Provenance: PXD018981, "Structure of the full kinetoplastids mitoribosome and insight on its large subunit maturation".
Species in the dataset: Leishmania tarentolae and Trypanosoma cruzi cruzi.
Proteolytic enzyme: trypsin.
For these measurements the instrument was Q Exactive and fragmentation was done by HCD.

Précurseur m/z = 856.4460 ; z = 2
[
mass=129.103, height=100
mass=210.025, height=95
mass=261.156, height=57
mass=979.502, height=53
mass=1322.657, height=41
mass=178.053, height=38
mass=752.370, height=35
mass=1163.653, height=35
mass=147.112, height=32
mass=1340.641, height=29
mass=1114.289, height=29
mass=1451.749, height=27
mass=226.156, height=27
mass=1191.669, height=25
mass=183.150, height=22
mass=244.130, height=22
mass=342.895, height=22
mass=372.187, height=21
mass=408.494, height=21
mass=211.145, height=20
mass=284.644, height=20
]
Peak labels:
  147.112 y1
  261.156 y2
  752.370 b6
  979.502 b9
  1191.669 b11
  1451.749 b13
  129.103 y1-H2O
  244.130 y2-NH3
  372.187 y3-H2O
  1163.653 a11
Possible identities:
1. (-17.03)-QLRQQDGVALVMENK - 90%
Theoretical neutral mass: 1710.8723 Da; Intensity explained: 53%; Bonds covered: 5 of 14; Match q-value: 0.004; Source protein: Uncharacterized protein (LtaPh_1708400, A0A640KF08); Position in protein: 331-345; Organism: Leishmania tarentolae; Order not fixed by the main ion series: Q1-D6, G7-A9, L10-V11, M12-E13